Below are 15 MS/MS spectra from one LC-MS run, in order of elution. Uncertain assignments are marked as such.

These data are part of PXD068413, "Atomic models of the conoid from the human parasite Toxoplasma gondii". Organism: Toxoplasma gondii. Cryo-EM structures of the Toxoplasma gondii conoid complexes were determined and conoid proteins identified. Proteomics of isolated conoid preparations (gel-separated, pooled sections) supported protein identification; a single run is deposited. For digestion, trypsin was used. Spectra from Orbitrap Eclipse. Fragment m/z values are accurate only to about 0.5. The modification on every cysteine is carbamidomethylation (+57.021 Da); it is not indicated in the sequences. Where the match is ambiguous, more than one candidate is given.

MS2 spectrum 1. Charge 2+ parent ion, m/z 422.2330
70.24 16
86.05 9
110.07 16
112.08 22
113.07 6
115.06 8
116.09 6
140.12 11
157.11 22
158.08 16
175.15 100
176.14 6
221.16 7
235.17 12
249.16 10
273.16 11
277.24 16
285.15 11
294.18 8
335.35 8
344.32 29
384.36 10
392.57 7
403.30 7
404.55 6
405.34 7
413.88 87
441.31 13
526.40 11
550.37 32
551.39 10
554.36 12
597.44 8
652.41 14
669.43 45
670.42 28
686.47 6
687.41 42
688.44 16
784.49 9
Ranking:
#1 (+42.01)-TLSPIDR	very weak, 25%
#2 (+42.01)-TISPLDR	very weak, 25%
Neutral mass: 842.451 Da
Assigned peaks (top candidate):
175.15 → y1
403.30 → y3
294.18 → y5^2+
344.32 → b3
441.31 → b4
554.36 → b5
669.43 → b6
157.11 → y1-H2O
273.16 → y2-NH3
526.40 → a5
70.24 → imm(P)
86.05 → imm(L/I)

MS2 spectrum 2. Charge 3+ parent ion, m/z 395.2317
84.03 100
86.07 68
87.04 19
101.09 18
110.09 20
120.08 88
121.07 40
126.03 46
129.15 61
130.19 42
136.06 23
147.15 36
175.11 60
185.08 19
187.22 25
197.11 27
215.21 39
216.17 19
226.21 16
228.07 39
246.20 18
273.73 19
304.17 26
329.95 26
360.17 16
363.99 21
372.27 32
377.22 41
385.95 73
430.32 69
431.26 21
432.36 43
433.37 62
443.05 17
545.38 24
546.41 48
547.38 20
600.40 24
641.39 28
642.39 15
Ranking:
#1 VKTTKPPQER	very weak, 35%
#2 LARGRDGGPGVK via the M+1 peak	very weak, 15%
Neutral mass: 1182.673 Da
Assigned peaks (top candidate):
175.11 → y1
304.17 → y2
432.36 → y3
228.07 → b2
430.32 → b4
377.22 → b7^2+
431.26 → b4 isotope

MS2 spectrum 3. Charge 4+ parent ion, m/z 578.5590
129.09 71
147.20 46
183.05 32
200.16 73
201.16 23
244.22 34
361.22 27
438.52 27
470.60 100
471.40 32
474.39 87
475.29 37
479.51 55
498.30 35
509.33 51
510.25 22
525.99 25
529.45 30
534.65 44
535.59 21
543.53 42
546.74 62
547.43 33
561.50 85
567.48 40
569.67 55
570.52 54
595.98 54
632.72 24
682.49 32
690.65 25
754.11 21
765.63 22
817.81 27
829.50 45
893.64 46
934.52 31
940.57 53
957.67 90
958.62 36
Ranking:
#1 GQTGTAAGAKKPGSAGGAKGPGTAGGAK	weak, 60%
Neutral mass: 2310.207 Da
Assigned peaks:
147.20 → y1
561.50 → y7
129.09 → y1-H2O
200.16 → y2-H2O
525.99 → b12-H2O^2+
690.65 → b17-H2O^2+

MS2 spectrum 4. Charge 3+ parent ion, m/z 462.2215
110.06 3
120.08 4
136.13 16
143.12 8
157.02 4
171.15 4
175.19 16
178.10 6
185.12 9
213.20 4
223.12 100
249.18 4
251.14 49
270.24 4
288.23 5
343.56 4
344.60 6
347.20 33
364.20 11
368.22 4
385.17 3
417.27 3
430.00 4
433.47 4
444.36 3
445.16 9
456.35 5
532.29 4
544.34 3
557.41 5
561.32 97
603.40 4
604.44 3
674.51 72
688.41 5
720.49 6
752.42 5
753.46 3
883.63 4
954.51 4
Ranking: no confident match
Neutral mass: 1383.643 Da

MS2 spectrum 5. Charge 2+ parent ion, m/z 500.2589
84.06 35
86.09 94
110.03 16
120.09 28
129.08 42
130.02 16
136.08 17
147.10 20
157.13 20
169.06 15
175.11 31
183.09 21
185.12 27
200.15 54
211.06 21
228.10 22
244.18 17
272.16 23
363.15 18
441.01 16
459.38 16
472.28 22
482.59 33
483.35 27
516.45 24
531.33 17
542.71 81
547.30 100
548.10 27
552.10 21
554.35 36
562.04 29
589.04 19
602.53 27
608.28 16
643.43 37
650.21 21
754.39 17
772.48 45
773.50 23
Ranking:
#1 NLELEEPR	moderate, 70%
Neutral mass: 998.503 Da
Assigned peaks:
175.11 → y1
272.16 → y2
643.43 → y5
772.48 → y6
228.10 → b2
157.13 → y1-H2O
754.39 → y6-H2O
211.06 → b2-NH3
200.15 → a2
86.09 → imm(L/I)
773.50 → y6 isotope

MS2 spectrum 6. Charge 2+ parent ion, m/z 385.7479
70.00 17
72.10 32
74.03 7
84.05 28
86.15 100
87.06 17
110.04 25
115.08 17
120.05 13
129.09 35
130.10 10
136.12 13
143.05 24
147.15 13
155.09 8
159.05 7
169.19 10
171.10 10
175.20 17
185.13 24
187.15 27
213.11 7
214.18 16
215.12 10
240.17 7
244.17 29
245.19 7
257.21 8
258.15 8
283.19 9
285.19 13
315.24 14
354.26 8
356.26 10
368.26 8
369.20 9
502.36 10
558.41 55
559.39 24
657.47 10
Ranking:
#1 AAAKGKPK	strong, 85%
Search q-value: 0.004
From protein: Small-subunit processome Utp12 domain-containing protein (TGME49_203370, S8F2W4)
Neutral mass: 769.481 Da
Residues the ladder does not order: K4-K6
Assigned peaks:
147.15 → y1
244.17 → y2
143.05 → b2
214.18 → b3
129.09 → y1-H2O
354.26 → y3-H2O
115.08 → a2
70.00 → imm(P)

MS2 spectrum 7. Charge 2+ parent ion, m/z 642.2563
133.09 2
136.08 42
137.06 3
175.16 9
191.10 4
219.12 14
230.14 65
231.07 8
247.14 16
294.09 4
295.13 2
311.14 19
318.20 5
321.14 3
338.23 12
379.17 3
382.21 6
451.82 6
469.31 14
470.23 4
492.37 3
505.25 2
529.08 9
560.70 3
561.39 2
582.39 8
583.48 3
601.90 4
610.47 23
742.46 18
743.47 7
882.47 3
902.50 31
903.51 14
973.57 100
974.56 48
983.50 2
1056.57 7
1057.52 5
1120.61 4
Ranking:
#1 YM(+15.99)ACCLMYR	strong, 90%
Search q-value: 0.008
From protein: Tubulin alpha chain (P10873)
Neutral mass: 1282.498 Da
Residues the ladder does not order: none
Assigned peaks:
175.16 → y1
338.23 → y2
469.31 → y3
582.39 → y4
742.46 → y5
902.50 → y6
451.82 → y6^2+
973.57 → y7
1120.61 → y8
311.14 → b2
382.21 → b3
321.14 → y2-NH3
470.23 → y3 isotope
583.48 → y4 isotope
743.47 → y5 isotope
903.51 → y6 isotope
974.56 → y7 isotope

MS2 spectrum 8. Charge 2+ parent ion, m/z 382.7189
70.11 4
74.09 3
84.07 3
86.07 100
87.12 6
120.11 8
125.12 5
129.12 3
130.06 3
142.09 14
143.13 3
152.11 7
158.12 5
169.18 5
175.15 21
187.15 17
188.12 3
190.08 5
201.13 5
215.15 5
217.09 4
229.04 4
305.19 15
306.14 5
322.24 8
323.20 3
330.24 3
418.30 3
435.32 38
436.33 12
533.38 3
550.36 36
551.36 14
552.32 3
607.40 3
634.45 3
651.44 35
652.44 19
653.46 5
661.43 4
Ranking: unknown
Neutral mass: 763.423 Da

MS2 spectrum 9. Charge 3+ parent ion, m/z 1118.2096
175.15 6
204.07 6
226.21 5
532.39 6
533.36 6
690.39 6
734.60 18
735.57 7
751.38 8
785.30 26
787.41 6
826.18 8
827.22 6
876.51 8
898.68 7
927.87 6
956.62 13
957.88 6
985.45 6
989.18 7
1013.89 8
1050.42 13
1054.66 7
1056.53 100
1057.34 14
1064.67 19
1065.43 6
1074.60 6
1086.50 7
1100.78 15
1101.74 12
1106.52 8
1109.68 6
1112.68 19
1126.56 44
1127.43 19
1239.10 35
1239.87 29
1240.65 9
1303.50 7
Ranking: unknown
Neutral mass: 3351.607 Da

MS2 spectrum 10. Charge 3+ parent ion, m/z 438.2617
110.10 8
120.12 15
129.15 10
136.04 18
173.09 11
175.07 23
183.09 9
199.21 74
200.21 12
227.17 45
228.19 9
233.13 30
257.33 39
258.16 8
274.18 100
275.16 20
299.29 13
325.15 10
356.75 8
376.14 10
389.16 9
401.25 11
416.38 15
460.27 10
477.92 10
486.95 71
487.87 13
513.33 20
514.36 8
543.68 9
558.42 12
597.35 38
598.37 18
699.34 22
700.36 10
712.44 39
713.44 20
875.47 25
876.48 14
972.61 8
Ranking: not identified
Neutral mass: 1311.763 Da

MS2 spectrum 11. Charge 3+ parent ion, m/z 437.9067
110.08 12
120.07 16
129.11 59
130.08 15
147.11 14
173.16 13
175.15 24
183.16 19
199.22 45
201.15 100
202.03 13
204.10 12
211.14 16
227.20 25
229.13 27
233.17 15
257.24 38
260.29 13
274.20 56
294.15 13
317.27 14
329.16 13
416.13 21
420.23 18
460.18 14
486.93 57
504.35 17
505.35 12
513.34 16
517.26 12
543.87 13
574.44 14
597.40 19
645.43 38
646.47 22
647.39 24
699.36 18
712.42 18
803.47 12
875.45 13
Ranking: none found
Neutral mass: 1310.698 Da

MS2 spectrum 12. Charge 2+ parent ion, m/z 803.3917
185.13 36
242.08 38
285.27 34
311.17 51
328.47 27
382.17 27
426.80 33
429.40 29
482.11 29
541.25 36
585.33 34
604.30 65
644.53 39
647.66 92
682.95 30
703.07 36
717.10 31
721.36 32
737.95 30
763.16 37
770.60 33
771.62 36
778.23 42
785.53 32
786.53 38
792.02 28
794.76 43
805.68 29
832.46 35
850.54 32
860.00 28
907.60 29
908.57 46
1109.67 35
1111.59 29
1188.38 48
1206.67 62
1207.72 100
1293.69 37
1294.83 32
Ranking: no confident match
Neutral mass: 1604.769 Da

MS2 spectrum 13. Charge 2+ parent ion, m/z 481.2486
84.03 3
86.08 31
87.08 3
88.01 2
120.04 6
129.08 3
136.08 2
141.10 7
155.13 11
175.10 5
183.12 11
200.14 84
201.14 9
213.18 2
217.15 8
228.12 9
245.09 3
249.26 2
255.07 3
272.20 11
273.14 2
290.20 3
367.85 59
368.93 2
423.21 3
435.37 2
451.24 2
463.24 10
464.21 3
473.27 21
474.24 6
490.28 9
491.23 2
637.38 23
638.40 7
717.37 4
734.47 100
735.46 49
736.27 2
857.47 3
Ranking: no reliable match
Neutral mass: 960.483 Da

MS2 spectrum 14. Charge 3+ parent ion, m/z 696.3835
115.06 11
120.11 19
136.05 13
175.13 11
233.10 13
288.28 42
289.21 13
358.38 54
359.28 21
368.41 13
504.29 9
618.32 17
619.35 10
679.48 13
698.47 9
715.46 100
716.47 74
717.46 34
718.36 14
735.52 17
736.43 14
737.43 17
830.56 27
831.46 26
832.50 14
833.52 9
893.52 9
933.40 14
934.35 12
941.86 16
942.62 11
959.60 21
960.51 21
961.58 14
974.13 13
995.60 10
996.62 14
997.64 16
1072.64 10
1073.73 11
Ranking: unknown
Neutral mass: 2086.129 Da

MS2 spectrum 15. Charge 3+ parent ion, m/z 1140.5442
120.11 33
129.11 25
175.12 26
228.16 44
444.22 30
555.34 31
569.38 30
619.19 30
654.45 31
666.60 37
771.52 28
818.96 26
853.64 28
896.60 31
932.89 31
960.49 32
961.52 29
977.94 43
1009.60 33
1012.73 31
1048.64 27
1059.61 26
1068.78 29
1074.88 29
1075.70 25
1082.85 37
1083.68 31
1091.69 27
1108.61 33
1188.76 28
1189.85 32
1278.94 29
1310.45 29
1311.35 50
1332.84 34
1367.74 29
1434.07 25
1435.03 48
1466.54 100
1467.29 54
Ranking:
#1 GVAFNPTLDQVLFSNLEEEKIDYLDM(+15.99)SCR	strong, 90%
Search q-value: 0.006
From protein: Uncharacterized protein (TGME49_284620, S8FB83)
Neutral mass: 3418.611 Da
Residues the ladder does not order: G1-A3, F4-N5, P6-L8, D9-F13, S14-K20, I21-D22, Y23-D25, M26-C28
Assigned peaks:
175.12 → y1
569.38 → y4
960.49 → y7
1188.76 → y9
1009.60 → y16^2+
1310.45 → y21^2+
1466.54 → y24^2+
977.94 → y24^3+
228.16 → b3
129.11 → a2
1082.85 → y17^2+ or y27-H2O^3+
120.11 → imm(F)